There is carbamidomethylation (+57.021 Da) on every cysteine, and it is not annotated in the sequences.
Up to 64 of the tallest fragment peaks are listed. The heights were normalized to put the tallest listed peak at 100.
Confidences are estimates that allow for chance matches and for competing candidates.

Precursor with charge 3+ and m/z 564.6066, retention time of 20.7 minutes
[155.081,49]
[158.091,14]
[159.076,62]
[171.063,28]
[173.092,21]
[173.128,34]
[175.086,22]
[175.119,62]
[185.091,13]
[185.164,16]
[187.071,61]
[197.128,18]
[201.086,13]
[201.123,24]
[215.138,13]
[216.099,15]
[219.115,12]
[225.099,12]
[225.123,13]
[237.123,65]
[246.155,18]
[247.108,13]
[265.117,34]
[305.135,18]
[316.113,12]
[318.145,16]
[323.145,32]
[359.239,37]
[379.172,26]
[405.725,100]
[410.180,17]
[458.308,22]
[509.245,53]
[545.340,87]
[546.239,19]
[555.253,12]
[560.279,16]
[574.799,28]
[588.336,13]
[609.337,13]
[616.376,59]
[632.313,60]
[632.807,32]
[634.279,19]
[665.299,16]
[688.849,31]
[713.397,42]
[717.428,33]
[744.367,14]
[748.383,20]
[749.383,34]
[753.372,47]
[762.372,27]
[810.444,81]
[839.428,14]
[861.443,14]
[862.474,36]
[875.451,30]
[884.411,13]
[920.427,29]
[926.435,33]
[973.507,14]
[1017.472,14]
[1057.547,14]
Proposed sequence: GEEIDSSVIKDEQSR
Reliability: secure
Lower-ranked matches: nothing close
Molecular formula: C68H114N20O30
Precursor mass error: -1.8 ppm
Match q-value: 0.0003
Stretches of unproven order: G1-E2, S6-V8, D11-S14
Peak labels: {"158.091": "y1-NH3+", "159.076": "a2+", "175.119": "y1+", "187.071": "b2+", "316.113": "b3+", "574.799": "y10++", "632.313": "y11++", "634.279": "y5+", "688.849": "y12++", "744.367": "y6-H2O+", "753.372": "y13++", "762.372": "y6+", "875.451": "y7+"}

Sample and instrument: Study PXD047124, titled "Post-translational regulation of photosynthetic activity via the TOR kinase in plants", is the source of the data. The sample was obtained from Nicotiana benthamiana. Sample conditions: material: leaf; treatment: biotin labelling; time: 2 h; extract: streptavidin enrichment of biotinylated proteins. Protease used: trypsin. The mass spectrometer used was Q Exactive, with HCD as the fragmentation method.